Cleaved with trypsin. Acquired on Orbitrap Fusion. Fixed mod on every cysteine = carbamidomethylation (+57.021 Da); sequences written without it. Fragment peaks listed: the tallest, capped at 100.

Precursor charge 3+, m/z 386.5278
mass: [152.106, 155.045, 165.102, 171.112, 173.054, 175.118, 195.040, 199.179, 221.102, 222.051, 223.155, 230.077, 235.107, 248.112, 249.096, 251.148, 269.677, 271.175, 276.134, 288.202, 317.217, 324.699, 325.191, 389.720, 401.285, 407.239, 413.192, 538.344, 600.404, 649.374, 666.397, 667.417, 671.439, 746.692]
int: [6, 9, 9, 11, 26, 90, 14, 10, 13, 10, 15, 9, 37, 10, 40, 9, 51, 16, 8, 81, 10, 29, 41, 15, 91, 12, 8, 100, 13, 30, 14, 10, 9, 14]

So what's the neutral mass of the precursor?
A neutral mass of 1156.562 Da follows from (m/z − 1.00728) × 3.

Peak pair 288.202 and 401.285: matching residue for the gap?
Gap of 113.083 observed, consistent with residue mass 113.084 for leucine or isoleucine (L/I).

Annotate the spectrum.
y1 +R = 175.118, y2 +L = 288.202, y3 +I = 401.285, y4 +H = 538.344, y4^2 = 269.677, y5 +Q = 666.397, y6^2 +F = 407.239, b2 +DG = 173.054, b3 +G = 230.077, y2-17 = 271.175, y5-17 = 649.374, y5-17^2 = 325.191, b2-18 = 155.045, internal HI-28 = 223.155, internal HI = 251.148, internal FQ = 276.134, internal FQH = 413.192

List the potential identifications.
DGGDFQHILR
Chance of being right: 0.99

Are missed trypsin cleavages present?
No missed cleavages.